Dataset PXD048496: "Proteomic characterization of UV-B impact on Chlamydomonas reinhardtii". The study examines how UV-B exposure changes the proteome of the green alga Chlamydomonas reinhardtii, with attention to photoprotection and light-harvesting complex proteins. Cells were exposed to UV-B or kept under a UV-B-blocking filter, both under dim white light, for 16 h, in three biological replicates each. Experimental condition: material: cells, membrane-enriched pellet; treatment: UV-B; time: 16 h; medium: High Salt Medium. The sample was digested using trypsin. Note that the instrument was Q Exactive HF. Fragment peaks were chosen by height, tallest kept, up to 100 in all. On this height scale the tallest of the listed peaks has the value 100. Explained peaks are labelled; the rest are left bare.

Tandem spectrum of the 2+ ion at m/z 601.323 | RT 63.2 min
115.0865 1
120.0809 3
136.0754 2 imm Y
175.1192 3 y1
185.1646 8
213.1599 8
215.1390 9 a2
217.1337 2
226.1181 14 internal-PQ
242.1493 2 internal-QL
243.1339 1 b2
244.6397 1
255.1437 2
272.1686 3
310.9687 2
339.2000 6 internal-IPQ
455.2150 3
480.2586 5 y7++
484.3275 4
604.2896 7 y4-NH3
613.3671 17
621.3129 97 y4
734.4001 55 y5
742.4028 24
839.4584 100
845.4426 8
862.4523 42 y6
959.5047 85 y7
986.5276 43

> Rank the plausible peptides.
EIPQLPWYR
Match confidence: secure, 99%
Looks chimeric with: LVFPEEVLPR (2+), giving b2 213.1599, y4 484.3275, y5 613.3671, y7 839.4584, y8 986.5276